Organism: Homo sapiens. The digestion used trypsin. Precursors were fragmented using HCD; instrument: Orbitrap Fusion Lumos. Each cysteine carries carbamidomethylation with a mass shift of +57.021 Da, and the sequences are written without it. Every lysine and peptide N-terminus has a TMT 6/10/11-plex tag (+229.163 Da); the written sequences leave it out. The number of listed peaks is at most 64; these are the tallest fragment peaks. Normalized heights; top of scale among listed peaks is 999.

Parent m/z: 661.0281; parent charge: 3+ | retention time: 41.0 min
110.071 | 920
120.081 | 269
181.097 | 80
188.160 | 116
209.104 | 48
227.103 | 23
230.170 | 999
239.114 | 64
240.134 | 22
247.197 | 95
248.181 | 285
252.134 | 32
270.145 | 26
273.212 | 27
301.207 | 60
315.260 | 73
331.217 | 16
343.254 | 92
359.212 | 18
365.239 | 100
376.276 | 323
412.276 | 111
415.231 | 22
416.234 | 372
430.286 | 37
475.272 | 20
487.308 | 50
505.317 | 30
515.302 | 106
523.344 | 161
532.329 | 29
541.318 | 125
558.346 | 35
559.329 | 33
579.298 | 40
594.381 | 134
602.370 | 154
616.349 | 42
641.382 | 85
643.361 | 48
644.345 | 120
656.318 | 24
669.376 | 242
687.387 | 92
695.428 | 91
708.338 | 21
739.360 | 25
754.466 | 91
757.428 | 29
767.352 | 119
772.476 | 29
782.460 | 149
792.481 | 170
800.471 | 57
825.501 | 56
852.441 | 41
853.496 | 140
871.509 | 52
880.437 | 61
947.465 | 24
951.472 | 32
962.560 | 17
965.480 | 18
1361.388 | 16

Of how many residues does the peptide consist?
13 amino acid residues.

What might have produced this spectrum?
  LS[Phospho]EQLAHTPTAFK, 85%
  LSEQLAHT[Phospho]PTAFK, 5%
Too few site-determining ions to place the modification firmly.

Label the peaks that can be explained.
[(110.071, "imm H"), (120.081, "imm F"), (209.104, "int(AH)"), (230.170, "tag ion"), (239.114, "int(HT)"), (252.134, "int(PTA-H2O)"), (270.145, "int(PTA)"), (315.260, "a1"), (343.254, "b1"), (376.276, "y1"), (412.276, "b2-H3PO4"), (523.344, "y2"), (541.318, "b3-H3PO4"), (594.381, "y3"), (669.376, "b4-H3PO4"), (695.428, "y4"), (739.360, "a4"), (767.352, "b4"), (782.460, "b5-H3PO4"), (792.481, "y5"), (852.441, "a5"), (853.496, "b6-H3PO4"), (880.437, "b5"), (951.472, "b6")]